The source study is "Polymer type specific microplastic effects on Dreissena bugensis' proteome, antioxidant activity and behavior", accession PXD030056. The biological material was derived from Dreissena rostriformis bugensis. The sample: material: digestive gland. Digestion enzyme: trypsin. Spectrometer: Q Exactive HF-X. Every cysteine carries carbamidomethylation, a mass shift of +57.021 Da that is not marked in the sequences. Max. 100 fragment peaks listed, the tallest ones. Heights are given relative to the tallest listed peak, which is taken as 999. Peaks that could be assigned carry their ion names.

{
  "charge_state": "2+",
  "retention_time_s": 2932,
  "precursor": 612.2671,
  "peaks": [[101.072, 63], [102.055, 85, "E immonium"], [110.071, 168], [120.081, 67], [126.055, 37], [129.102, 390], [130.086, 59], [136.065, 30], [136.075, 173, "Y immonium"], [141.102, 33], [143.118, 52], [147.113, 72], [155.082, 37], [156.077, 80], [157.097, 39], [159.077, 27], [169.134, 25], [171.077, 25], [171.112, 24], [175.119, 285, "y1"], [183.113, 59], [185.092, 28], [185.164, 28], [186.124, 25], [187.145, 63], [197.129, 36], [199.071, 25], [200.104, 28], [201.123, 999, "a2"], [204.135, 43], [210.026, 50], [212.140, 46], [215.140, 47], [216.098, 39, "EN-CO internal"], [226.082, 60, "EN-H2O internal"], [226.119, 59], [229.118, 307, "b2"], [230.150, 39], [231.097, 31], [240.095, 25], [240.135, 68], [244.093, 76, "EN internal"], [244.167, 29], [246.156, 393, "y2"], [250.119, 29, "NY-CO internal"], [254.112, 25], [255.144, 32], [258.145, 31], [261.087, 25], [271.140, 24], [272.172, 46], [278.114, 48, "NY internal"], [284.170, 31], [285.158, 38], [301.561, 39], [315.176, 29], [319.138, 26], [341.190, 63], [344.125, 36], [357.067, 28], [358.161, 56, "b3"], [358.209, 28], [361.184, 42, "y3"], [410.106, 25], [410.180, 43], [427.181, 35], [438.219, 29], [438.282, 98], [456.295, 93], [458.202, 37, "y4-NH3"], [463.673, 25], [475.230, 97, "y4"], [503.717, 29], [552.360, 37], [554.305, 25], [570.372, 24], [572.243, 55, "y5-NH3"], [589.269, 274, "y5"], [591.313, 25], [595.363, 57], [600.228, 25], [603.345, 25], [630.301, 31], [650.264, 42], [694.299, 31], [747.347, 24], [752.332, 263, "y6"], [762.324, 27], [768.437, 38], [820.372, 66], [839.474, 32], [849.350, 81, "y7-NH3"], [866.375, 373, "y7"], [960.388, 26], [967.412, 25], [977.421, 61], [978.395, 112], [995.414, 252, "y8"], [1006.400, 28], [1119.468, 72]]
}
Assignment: DLENYNNDAR (0.99)
Chemical formula: C49H74N16O21 | Intensity explained: 52%